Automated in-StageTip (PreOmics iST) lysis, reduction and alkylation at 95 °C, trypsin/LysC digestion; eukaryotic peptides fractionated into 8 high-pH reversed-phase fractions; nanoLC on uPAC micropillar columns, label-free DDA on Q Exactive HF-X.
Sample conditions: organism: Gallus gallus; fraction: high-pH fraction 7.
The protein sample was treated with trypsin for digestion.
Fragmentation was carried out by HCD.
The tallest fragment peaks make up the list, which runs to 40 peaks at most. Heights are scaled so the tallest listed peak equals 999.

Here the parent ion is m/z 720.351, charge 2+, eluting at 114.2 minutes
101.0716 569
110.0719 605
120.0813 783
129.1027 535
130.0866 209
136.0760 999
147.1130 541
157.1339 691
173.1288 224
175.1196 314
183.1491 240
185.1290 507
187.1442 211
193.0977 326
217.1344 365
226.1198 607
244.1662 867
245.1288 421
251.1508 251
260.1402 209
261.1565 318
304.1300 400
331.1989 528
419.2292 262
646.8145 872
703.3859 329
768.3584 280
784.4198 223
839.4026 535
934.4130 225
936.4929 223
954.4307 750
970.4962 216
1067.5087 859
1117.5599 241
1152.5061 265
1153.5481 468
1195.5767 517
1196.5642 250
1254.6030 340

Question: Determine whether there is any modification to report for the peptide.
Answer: Modifications to report: none.

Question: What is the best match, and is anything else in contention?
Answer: {"FPQLDANSFASSR": "99%"}

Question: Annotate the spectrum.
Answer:
- 646.8145: y12++
- 1067.5087: y10+
- 120.0813: imm F
- 954.4307: y9+
- 101.0716: imm Q
- 839.4026: y8+
- 1195.5767: y11+
- 245.1288: b2+
- 217.1344: a2+
- 175.1196: y1+
- 768.3584: y7+